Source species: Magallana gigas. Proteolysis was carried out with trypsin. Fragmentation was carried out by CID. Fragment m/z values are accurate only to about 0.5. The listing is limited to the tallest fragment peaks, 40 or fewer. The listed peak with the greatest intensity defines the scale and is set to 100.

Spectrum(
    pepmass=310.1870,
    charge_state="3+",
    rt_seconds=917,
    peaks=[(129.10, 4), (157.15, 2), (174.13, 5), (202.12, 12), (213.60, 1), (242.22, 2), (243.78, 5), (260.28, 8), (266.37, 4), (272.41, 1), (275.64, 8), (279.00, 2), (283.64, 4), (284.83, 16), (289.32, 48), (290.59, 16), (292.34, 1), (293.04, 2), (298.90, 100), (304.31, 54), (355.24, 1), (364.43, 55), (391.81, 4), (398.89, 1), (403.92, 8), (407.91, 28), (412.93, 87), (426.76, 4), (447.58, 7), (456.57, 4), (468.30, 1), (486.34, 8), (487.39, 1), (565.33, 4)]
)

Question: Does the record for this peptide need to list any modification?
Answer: Modifications to report: none.

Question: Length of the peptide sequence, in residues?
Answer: Number of residues: 8.

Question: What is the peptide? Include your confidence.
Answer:
1) NSLKPELK (0.98)

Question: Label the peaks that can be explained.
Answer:
298.90 y5-H2O^2
364.43 y6^2
304.31 p-H2O^3
407.91 y7^2
202.12 b2
486.34 y4
260.28 y2
243.78 y4^2
174.13 a2
129.10 y1-H2O
391.81 b7^2
487.39 y4 M+1

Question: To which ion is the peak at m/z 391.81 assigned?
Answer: mz=391.81; ion=b7^2; description=the first 7 residues (NSLKPEL), charge 2+

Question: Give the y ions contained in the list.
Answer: y2, y4, y6 and y7.